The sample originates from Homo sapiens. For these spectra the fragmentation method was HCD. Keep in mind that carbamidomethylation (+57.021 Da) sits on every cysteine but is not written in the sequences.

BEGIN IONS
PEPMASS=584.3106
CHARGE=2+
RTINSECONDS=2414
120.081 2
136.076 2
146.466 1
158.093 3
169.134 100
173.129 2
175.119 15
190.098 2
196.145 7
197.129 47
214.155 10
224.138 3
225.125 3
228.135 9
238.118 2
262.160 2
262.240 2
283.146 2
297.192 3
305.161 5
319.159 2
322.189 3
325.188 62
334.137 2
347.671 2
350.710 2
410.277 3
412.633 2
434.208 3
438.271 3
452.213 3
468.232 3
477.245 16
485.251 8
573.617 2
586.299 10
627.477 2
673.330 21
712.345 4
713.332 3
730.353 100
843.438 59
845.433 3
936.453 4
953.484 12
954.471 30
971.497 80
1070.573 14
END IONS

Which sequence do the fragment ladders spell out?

Precursor: m/z 584.3106; charge: 2+; neutral mass: 1166.607 Da.

Stepping through the y ions from the C-terminus, beginning from water plus a proton (19.018):
y1 175.119: +156.101 = R
y2 322.189: +147.070 = F
y3 485.251: +163.062 = Y
y4 586.299: +101.048 = T
y5 673.330: +87.031 = S
y6 730.353: +57.023 = G
y7 843.438: +113.085 = L/I
y8 971.497: +128.059 = Q
y9 1070.573: +99.076 = V
What remains between the final y ion and the whole peptide (MH+)? 97.04 = P

b series | from N-terminus | start H+ (1.007):
b2 197.129: +196.122 = a gap, perhaps P + V
b3 325.188: +128.059 = Q
b4 438.271: +113.083 = L/I

Peptide match PVQLGSTYFR; calc. mass 1166.608 Da. Telling L from I takes more than these masses.

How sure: almost certain
Fragment assignments:
120.081  immonium F
136.076  immonium Y
158.093  y1-NH3
169.134  a2
175.119  y1
197.129  b2
228.135  internal VQ
297.192  a3
305.161  y2-NH3
322.189  y2
325.188  b3
410.277  a4
438.271  b4
477.245  y8-H2O^2
485.251  y3
586.299  y4
673.330  y5
712.345  y6-H2O
713.332  y6-NH3
730.353  y6
843.438  y7
953.484  y8-H2O
954.471  y8-NH3
971.497  y8
1070.573  y9